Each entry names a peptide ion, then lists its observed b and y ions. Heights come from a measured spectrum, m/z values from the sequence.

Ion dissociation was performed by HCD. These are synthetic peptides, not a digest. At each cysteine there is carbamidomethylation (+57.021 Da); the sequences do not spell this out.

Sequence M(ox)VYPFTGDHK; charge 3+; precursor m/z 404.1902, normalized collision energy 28
142.589 3 y2^2
147.113 18 y1
228.614 5 y4^2
247.111 26 b2
279.138 13 y5^2
284.172 61 y2
352.672 1 y6^2
399.199 9 y3
401.198 53 y7^2
410.174 58 b3
456.220 76 y4
482.730 14 y8^2
507.227 16 b4
557.268 100 y5
654.296 5 b5
704.336 24 y6
801.389 17 y7
927.392 1 b8

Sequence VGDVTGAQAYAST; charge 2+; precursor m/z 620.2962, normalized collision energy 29
120.066 55 y1
157.097 9 b2
207.098 100 y2
272.124 73 b3
278.135 9 y3
371.193 17 b4
441.198 6 y4
472.240 11 b5
512.235 3 y5
529.262 4 b6
600.299 12 b7
640.294 4 y6
711.331 4 y7
728.357 16 b8
799.394 47 b9
869.400 4 y9
962.458 16 b10
1033.495 18 b11

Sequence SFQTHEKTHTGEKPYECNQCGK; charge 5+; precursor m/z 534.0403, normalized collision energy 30
147.113 16 y1
204.134 36 y2
235.108 51 b2
246.615 3 y4^2
301.140 4 b5^2
363.166 5 b3
364.165 58 y3
383.652 8 y6^2
464.214 5 b4
492.223 26 y4
524.226 5 y13^3
548.762 15 b9^2
569.912 12 y14^3
578.232 21 y9^2
601.273 19 b5
603.595 12 y15^3
606.266 38 y5
634.299 11 b16^3
642.279 27 y10^2
646.293 100 y16^3
687.643 12 b17^3
689.307 29 y17^3
692.318 9 b12^2
725.657 13 b18^3
734.993 34 y18^3
735.311 72 y12^2
766.297 31 y6
768.676 32 y19^3
785.835 38 y13^2
895.340 11 y7
1058.403 6 y8
1155.456 15 y9

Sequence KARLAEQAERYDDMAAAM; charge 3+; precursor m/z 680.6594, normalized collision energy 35
150.058 58 y1
200.139 2 b2
221.095 27 y2
292.133 2 y3
356.240 3 b3
577.325 3 b10^2
669.404 4 b6
716.371 19 b12^2
773.884 100 b13^2
839.404 42 b14^2
874.923 54 b15^2
910.441 40 b16^2
945.960 10 b17^2
997.543 4 b9

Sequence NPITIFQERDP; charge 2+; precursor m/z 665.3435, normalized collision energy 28
116.071 7 y1
212.103 19 b2
231.098 6 y2
325.187 54 b3
387.199 8 y3
396.188 2 y6^2
426.235 18 b4
452.730 2 y7^2
516.241 13 y4
539.319 5 b5
550.298 2 b9^2
559.796 3 y9^2
607.812 9 b10^2
608.322 31 y10^2
644.300 24 y5
686.387 4 b6
791.368 79 y6
904.452 43 y7
943.488 2 b8
1005.500 100 y8
1099.589 4 b9
1118.584 15 y9
1214.616 4 b10
1215.637 3 y10

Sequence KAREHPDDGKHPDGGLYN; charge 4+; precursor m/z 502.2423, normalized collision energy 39
133.061 100 y1
200.139 1 b2
296.124 8 y2
311.675 17 b5^2
356.240 3 b3
360.201 2 b6^2
409.208 2 y3
417.714 9 b7^2
456.897 1 b12^3
475.228 6 b8^2
485.283 5 b4
495.239 3 b13^3
503.739 1 b9^2
514.247 1 b14^3
523.251 1 y5
533.254 18 b15^3
567.786 3 b10^2
570.948 16 b16^3
622.342 48 b5
625.303 1 b17^3
636.316 2 b11^2
684.842 1 b12^2
742.355 2 b13^2
770.866 1 b14^2
799.377 8 b15^2
834.422 6 b7
855.919 7 b16^2
949.449 9 b8
1006.470 2 b9
1134.565 2 b10